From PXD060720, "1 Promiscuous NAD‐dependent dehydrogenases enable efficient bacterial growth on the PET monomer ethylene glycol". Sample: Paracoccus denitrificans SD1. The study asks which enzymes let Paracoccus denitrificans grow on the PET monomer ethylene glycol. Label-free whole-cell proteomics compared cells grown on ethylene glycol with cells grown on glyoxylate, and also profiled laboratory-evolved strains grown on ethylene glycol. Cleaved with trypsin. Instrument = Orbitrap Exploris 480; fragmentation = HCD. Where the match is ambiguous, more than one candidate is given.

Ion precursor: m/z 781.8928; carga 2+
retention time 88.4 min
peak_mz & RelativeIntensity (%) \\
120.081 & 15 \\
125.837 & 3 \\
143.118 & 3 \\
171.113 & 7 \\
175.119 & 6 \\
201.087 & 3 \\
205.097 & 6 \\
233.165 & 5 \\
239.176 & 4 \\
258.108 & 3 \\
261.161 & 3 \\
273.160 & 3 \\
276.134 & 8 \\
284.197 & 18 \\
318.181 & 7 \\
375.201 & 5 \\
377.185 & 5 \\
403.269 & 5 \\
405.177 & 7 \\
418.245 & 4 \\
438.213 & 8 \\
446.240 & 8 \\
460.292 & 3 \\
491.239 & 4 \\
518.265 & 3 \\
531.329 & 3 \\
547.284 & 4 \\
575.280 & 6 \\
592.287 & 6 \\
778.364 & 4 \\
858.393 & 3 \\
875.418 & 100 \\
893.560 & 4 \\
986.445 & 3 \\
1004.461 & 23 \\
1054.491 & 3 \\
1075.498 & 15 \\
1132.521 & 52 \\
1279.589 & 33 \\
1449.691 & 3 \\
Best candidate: IGIFGAEPWTNAMR
Probability correct: 99%
Other possibilities: none
Chemical formula: C71H107N19O19S
Calculated monoisotopic mass: 1561.7711 Da
Precursor mass error: -0.1 ppm
Intensity explained: 86%
Backbone bonds with an ion: 11 of 13
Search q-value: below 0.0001
Protein: Phenylacetate-coenzyme A ligase (Pden_4801, A1BBG8)
Position in protein: 213-226
Observed mass: 1561.771 Da
Interpreted peaks: y7+ = 875.418; y10+ = 1132.521; y11+ = 1279.589; y8+ = 1004.461; b3+ = 284.197; y9+ = 1075.498; Imm-F = 120.081; int FGA = 276.134; y7++ = 438.213; int FGAE = 405.177; int GIF = 318.181; b2+ = 171.113; y1+ = 175.119; y5+ = 592.287; int FG = 205.097; int GIFG = 375.201; int IF-CO = 233.165; y4+ = 491.239; y6+ = 778.364; y7-NH3+ = 858.393; y13+ = 1449.691; int IF = 261.161; a2+ = 143.118; int AE = 201.087; int GAE = 258.108; y8-H2O+ = 986.445